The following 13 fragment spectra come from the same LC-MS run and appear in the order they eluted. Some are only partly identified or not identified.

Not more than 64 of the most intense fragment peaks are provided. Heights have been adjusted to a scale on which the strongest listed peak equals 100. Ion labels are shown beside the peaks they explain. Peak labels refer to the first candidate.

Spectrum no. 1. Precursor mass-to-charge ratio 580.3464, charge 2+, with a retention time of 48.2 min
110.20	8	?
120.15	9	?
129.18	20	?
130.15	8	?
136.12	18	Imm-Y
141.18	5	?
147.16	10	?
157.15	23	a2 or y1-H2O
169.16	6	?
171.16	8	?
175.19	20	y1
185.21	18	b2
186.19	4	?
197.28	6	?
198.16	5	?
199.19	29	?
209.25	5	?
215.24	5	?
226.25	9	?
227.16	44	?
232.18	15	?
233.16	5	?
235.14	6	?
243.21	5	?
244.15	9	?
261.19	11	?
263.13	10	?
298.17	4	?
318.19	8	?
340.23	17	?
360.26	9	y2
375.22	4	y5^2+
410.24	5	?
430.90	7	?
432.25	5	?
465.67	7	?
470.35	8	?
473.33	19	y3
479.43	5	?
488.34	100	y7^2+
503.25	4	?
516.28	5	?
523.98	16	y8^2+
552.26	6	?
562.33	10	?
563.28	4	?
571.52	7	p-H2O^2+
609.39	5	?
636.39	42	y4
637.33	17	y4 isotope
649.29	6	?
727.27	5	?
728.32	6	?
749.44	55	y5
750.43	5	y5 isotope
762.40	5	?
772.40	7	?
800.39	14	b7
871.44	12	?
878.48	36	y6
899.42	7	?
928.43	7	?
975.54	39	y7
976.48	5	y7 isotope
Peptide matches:
1. IAPELYLK(cam)R: likely

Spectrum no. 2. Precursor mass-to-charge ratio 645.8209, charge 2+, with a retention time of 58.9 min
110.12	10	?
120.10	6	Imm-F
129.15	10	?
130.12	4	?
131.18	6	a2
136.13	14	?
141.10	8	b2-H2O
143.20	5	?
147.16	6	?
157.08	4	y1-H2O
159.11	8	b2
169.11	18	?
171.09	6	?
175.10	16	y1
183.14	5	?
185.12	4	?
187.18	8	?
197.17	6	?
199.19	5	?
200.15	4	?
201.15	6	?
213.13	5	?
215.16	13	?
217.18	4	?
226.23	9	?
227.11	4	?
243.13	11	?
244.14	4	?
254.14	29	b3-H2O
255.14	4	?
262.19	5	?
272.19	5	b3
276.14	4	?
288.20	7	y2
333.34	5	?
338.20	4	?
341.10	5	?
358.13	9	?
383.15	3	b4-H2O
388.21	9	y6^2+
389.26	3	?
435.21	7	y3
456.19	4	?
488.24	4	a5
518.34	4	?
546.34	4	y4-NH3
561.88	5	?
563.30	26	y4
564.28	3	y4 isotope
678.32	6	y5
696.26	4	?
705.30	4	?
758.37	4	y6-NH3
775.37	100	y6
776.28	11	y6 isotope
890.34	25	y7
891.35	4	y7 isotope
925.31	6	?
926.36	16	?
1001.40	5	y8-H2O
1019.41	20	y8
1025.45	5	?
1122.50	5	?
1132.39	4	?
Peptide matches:
1. GTLEDPN(deam)QFIR: probable
2. GTLEDPNQ(deam)FIR: unlikely

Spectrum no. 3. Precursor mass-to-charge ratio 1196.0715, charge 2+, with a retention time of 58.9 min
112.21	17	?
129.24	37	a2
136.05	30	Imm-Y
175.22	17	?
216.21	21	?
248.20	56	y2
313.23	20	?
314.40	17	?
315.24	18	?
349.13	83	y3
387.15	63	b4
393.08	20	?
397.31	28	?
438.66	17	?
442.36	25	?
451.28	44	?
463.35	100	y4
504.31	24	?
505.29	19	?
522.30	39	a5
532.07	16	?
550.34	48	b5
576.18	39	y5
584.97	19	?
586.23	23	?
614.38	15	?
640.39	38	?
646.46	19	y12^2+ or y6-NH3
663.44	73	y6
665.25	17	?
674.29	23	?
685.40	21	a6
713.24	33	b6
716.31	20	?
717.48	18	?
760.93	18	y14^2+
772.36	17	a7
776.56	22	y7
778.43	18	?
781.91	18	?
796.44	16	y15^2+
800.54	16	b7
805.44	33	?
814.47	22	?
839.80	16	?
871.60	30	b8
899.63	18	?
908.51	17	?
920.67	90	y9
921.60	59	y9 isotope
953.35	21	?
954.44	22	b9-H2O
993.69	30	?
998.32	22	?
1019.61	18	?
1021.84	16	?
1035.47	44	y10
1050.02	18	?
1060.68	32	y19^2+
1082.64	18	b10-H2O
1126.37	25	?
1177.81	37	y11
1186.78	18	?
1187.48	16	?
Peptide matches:
1. VGDDYYSATQNK(me)DGSISINTTK: likely
2. VGDDYYSATQNKD(me)GSISINTTK: unlikely

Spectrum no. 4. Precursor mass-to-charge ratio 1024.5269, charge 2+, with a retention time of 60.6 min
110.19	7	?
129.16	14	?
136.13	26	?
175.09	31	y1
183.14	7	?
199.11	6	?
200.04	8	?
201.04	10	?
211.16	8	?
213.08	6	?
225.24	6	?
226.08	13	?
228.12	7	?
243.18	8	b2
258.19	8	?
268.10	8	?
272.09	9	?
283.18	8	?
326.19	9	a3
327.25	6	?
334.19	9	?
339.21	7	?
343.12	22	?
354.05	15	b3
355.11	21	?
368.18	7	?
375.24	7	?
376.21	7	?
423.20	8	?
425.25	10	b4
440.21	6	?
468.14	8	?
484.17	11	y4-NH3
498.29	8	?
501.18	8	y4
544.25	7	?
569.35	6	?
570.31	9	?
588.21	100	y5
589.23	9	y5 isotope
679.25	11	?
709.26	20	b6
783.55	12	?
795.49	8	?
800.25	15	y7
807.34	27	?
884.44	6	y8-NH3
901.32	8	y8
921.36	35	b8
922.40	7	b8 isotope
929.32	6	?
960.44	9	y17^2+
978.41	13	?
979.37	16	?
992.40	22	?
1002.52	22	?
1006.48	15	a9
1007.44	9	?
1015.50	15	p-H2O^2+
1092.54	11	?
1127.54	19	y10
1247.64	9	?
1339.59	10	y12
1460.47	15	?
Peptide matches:
1. ELE(-h2o)AQRPDLITPDSPTQR: likely
2. ELEAQRPD(-h2o)LITPDSPTQR: unlikely
3. E(-h2o)LEAQRPDLITPDSPTQR: unlikely

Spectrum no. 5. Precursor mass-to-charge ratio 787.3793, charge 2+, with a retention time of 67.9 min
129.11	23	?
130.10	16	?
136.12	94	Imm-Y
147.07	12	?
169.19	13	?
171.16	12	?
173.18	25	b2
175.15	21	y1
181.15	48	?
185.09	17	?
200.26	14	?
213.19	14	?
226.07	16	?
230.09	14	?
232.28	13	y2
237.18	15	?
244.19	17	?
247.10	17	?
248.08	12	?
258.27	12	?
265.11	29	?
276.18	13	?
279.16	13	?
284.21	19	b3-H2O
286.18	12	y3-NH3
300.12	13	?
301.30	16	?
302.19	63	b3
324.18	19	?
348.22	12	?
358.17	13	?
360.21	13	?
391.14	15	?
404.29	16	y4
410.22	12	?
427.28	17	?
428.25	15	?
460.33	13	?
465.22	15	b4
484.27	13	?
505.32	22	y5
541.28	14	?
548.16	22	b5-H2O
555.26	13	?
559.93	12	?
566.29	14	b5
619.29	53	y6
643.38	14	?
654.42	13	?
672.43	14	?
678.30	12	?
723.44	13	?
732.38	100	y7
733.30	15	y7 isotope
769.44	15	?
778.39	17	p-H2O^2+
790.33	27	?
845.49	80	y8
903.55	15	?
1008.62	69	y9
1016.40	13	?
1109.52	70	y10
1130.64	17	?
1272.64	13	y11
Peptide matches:
1. N(deam)GEYTYIINTTAGR: confident

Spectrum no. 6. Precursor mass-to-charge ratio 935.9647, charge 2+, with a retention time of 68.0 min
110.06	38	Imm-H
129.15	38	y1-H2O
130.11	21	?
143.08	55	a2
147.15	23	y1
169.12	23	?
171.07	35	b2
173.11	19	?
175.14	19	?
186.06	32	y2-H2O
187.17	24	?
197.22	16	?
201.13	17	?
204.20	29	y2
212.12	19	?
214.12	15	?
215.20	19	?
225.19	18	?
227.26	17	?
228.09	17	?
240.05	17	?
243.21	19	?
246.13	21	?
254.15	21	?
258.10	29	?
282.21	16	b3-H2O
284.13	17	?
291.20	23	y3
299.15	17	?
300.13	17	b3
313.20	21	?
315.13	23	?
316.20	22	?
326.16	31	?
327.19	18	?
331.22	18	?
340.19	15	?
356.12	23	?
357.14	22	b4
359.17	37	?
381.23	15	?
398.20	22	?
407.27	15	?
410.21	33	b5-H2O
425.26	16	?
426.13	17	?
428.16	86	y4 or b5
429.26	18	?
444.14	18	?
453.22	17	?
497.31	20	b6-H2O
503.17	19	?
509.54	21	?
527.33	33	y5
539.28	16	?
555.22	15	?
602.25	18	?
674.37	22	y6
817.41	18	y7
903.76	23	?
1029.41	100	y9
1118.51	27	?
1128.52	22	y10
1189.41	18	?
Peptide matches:
1. GIEGASLDVPDE(me)FVHSGK: probable

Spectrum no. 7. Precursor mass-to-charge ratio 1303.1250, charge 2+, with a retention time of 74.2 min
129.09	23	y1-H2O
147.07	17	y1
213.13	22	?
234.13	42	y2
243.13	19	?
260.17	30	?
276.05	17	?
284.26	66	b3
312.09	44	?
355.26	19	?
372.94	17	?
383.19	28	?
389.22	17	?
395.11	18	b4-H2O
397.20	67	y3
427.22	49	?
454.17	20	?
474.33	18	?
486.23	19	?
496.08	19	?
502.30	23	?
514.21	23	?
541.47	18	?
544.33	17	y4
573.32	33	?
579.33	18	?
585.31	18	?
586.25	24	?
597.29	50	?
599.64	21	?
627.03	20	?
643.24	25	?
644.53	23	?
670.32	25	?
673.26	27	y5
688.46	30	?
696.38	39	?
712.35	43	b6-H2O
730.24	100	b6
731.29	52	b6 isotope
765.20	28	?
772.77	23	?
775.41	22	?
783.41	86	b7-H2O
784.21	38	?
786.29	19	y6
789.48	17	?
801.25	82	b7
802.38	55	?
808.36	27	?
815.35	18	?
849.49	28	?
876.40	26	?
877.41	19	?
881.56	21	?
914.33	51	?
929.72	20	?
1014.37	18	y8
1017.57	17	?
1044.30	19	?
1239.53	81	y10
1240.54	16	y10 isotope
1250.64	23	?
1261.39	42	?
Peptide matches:
1. GLIEE(cam)MASAYEDPKEVIEFYSK: possible
2. GLIE(cam)EMASAYEDPKEVIEFYSK: unlikely

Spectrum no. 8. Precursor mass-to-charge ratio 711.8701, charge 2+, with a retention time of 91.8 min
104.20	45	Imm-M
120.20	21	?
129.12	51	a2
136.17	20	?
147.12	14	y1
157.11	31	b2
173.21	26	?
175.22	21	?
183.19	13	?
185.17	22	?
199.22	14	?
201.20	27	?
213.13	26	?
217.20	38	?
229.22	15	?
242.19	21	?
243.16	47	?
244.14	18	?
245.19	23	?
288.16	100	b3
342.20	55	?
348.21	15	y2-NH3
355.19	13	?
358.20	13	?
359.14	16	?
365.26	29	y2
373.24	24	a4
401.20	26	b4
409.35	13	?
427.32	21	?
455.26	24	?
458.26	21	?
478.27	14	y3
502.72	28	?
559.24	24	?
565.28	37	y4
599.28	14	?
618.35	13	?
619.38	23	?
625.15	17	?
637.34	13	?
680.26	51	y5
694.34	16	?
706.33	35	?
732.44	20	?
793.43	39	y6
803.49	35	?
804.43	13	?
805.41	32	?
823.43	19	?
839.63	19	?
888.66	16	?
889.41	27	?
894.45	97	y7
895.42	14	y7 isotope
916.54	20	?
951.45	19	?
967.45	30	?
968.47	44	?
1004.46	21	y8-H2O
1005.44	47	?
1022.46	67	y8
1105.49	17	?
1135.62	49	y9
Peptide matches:
1. GVMLQTLDSLW(diox)K: probable

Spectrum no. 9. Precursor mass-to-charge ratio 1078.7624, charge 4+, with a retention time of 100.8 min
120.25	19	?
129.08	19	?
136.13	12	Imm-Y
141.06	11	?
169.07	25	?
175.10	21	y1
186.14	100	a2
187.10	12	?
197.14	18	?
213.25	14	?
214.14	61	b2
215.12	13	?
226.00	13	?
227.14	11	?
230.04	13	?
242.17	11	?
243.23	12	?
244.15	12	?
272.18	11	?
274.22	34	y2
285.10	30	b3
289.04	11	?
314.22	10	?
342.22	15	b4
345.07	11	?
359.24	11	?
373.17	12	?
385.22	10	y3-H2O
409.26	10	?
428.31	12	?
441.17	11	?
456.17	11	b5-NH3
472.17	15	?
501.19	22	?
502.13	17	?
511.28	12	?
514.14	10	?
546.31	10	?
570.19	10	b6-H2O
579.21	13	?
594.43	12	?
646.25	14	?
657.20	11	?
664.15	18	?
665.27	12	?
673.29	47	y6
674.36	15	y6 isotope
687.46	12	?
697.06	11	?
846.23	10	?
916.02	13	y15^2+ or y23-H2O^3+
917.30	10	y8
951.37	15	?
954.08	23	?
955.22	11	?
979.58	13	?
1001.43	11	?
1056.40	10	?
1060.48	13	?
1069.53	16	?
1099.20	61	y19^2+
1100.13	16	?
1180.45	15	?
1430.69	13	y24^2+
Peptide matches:
1. NVAGMDNANSTEFVPDC(cam)KYPVVALITEWRDEDGNVEVR via the M+2 peak: probable

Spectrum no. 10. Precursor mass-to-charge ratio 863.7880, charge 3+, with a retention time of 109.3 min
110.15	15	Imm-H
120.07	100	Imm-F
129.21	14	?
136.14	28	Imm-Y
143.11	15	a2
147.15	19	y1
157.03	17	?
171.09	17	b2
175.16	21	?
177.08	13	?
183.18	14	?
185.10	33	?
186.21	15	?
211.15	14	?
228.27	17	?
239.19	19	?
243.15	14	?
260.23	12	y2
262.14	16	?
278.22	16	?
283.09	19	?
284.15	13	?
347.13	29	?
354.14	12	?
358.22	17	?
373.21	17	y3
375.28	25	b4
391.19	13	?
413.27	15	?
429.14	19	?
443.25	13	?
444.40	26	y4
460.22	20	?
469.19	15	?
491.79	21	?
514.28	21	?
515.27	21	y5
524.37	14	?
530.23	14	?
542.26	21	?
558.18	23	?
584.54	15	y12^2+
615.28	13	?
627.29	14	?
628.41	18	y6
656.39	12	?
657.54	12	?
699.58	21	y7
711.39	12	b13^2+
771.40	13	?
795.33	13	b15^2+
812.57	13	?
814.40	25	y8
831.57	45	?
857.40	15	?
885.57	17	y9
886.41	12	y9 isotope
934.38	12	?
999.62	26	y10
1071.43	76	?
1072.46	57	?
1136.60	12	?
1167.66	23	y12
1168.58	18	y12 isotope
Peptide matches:
1. LGFGIYNVHTGFDPANADALAALLK via the M+1 peak: possible
2. LGFGIYN(deam)VHTGFDPANADALAALLK: unlikely
3. LGFGIYNVHTGFDPAN(deam)ADALAALLK: unlikely

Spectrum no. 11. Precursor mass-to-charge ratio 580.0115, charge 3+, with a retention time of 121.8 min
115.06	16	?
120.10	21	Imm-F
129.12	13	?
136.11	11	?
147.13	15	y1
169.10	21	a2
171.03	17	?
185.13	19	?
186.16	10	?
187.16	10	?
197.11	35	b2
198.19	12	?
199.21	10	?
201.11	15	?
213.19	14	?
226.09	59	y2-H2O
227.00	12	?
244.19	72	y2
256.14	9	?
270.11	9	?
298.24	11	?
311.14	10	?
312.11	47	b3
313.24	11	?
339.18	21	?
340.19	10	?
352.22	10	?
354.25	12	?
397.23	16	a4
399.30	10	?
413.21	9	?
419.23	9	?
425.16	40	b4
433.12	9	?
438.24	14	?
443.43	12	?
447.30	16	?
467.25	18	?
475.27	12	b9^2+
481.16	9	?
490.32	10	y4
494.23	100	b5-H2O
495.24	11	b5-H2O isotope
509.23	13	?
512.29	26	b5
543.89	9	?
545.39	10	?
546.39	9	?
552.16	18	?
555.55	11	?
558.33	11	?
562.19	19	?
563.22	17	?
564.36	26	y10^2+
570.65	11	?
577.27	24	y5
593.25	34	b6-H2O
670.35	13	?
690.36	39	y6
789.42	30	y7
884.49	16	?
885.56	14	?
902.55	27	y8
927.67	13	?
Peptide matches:
1. (+26)-VADLSVPQLVLSFVPK: probable

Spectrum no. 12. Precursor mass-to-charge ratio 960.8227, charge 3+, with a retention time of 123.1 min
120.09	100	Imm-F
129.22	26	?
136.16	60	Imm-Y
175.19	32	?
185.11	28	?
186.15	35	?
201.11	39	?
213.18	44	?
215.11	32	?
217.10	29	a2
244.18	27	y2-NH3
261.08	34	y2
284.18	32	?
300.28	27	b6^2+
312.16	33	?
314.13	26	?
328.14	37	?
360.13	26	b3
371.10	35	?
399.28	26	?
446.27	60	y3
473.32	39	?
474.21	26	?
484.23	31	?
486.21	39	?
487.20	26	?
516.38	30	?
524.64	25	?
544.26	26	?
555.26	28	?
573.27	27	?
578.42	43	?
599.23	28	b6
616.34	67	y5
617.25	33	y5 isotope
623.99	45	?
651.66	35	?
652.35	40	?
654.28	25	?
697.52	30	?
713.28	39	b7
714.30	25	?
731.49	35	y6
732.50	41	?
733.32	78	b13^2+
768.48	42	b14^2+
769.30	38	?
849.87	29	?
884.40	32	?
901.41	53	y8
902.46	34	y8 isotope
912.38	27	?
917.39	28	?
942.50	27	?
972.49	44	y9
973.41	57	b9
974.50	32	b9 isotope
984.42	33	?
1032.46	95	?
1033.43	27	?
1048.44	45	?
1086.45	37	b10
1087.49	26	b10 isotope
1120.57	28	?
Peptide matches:
1. FPDPAANPYLC(cam)FAALLM(ox)AGLDGIK(cam)NK: possible

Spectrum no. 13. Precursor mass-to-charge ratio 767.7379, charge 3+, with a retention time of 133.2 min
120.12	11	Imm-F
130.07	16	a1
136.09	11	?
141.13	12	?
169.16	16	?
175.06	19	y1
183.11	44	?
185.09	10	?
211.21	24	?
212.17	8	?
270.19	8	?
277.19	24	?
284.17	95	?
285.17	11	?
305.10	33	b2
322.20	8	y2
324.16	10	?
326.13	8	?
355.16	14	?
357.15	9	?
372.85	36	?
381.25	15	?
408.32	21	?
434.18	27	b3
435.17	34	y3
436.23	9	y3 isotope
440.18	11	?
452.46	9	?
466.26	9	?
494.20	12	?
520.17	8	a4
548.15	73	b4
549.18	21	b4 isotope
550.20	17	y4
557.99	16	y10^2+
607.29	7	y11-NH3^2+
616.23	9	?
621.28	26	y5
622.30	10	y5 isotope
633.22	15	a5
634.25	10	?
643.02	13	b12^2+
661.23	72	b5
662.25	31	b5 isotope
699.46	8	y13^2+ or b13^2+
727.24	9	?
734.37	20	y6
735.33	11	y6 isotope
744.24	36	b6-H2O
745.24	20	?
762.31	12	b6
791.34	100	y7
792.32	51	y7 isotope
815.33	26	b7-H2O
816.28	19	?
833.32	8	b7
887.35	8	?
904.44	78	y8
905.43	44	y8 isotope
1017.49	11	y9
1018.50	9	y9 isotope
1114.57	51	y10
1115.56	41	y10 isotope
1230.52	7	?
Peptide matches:
1. (+26)-MFENITAAPADPILGLADLFR: probable

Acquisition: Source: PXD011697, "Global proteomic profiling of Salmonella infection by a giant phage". Source organism: Salmonella phage SPN3US. The study asks whether mass spectrometry can characterise the proteome of the giant Salmonella phage SPN3US during liquid infection of Salmonella Typhimurium. Cultures were infected with phage or mock-infected with buffer and sampled at several time points after infection. Whole-cell proteins were separated by SDS-PAGE and each lane was cut into slices for LC-MS/MS. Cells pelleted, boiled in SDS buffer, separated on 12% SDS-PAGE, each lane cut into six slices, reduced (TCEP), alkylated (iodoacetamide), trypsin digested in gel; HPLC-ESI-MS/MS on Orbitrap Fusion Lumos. Sample conditions: material: cells; medium: M9CA medium with glucose. Enzyme: trypsin. Instrument | Orbitrap Fusion Lumos. The fragment scans are low resolution (about ±0.5 m/z).